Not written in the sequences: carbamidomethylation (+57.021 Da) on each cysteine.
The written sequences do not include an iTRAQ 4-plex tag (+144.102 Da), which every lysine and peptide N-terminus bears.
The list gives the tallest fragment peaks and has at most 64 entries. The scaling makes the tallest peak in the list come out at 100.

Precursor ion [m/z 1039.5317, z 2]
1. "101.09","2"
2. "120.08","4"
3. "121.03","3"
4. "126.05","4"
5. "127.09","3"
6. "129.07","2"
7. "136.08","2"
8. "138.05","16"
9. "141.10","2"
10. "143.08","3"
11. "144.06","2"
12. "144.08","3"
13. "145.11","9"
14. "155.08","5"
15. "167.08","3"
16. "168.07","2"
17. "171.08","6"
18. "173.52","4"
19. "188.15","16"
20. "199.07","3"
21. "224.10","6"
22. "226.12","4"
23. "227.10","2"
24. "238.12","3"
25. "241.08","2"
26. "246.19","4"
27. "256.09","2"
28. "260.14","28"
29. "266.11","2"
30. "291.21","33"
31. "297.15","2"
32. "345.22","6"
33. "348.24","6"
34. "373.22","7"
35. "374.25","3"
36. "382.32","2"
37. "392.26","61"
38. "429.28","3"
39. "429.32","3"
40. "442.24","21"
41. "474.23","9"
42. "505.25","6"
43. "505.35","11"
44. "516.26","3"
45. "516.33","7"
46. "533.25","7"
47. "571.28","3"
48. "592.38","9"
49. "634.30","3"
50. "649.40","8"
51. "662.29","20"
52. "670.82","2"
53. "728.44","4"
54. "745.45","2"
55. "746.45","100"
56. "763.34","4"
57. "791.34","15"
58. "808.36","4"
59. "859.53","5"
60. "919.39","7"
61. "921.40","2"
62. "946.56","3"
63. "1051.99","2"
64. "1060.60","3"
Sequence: DICEEQVNSLPGSITK (0.99)
Mods: only the fixed ones
Theoretical neutral mass: 2077.0605 Da
Precursor mass error: -5.6 ppm
Matched intensity: 67%
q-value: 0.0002
From protein: Complement C3 (C3, P01024)
Neutral mass: 2077.049 Da
Fragment annotation:
  746.45 y6
  392.26 y2
  291.21 y1
  260.14 b1
  662.29 b4
  791.34 b5
  505.35 y3
  592.38 y4
  145.11 cleaved tag
  649.40 y5
  919.39 b6
  373.22 b2
  533.25 b3
  505.25 a3
  345.22 a2
  155.08 int. PG
  859.53 y7
  728.44 y6-H2O
  763.34 a5
  634.30 a4
  127.09 int. PG-CO
  1060.60 y9
  374.25 y2-H2O

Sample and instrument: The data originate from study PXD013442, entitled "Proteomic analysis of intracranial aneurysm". The sample was obtained from Homo sapiens. Pooled tissue disrupted in liquid nitrogen, lysed in 0.5% SDS/100 mM TEAB, BCA assay; serum pooled and depleted with MARS-14 column; iTRAQ labelling; LC-MS/MS on LTQ Orbitrap. Recorded for this sample: material: brain vessel tissue; groups in itraq mix: control and three intracranial aneurysm subgroups (pooled). The proteins were cleaved with trypsin. Acquired on LTQ Orbitrap with HCD.